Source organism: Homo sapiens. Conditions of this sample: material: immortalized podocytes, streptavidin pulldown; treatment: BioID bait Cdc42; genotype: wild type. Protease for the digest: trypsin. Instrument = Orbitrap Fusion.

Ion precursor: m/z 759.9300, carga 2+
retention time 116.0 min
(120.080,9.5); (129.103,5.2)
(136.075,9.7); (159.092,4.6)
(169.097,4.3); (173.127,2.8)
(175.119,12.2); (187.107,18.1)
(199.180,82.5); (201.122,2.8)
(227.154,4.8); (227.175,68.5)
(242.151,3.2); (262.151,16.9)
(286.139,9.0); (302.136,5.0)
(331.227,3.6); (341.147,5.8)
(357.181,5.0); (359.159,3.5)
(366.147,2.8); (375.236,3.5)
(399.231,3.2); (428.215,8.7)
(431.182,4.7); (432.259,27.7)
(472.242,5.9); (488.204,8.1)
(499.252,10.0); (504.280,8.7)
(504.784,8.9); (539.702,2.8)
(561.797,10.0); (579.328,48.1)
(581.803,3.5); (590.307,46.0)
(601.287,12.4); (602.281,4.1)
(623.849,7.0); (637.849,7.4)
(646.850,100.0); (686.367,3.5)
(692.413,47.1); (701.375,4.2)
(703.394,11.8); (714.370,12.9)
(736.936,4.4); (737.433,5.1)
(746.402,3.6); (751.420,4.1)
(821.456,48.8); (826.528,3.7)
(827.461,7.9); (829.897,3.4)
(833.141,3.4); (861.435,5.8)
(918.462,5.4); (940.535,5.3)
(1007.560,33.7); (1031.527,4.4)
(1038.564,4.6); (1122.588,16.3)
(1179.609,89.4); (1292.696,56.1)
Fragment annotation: immonium F 120.080, y1 175.119, a2 199.180, b2 227.175, y2 262.151, internal-IGD 286.139, internal-DK[Carboxymethyl] 302.136, internal-GDK[Carboxymethyl] 359.159, y3 375.236, internal-DK[Carboxymethyl]E 431.182, y4 432.259, internal-IGDK[Carboxymethyl] 472.242, internal-GDK[Carboxymethyl]E 488.204, y8++ 504.280, y8++ iso1 504.784, y9++ 561.797, y5 579.328, y10-NH3++ 581.803, y10++ 590.307, y11-H2O++ 637.849, y11++ 646.850, y6 692.413, y12++ 703.394, p-NH3++ 751.420, y7 821.456, b7 827.461, b8 940.535, y8 1007.560, y9 1122.588, y10 1179.609, y11 1292.696
Putative IDs: {"LIIGDK[Carboxymethyl]EIFGISR": "fair, 75%"}
Measured neutral mass: 1517.845 Da